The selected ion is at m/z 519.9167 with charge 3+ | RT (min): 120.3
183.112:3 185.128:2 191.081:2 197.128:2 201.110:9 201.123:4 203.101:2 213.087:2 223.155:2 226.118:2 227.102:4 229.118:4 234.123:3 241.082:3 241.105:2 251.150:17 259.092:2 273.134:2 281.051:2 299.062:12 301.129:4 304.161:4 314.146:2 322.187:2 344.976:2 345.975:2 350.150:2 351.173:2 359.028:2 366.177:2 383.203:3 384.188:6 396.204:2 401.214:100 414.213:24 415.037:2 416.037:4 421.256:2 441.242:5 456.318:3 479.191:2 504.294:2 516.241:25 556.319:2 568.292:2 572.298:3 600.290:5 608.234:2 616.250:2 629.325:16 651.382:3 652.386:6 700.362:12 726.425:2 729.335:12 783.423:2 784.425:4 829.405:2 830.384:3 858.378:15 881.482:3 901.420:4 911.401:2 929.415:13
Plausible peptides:
* LHYWEEALDPER [0.99]
Molecular formula: C71H100N18O22 | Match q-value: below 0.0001 | From protein: Zinc metalloprotease (CT0124, Q8KG44) | Residues: 167-178 | Stretches of unproven order: L1-H2, E11-R12
Assigned peaks: 185.128 is internal AL; 201.110 is y(3)^2+; 201.123 is internal LD-28; 213.087 is internal DP; 223.155 is a(2); 227.102 is internal PE; 229.118 is internal LD; 241.082 is internal EE-18; 251.150 is b(2); 259.092 is internal EE; 273.134 is internal HY-28; 301.129 is internal HY; 304.161 is y(2); 350.150 is internal YW; 383.203 is y(3)-18; 384.188 is y(3)-17; 396.204 is b(3)-18; 401.214 is y(3); 414.213 is b(3); 479.191 is internal YWE; 516.241 is y(4); 572.298 is a(4); 600.290 is b(4); 608.234 is internal YWEE; 616.250 is internal HYWE; 629.325 is y(5); 700.362 is y(6); 729.335 is b(5); 829.405 is y(7); 830.384 is a(6); 858.378 is b(6); 901.420 is a(7); 911.401 is b(7)-18; 929.415 is b(7)

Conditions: Organism: Chlorobaculum tepidum TLS. The peptides result from digestion with trypsin. Spectra were acquired by HCD fragmentation.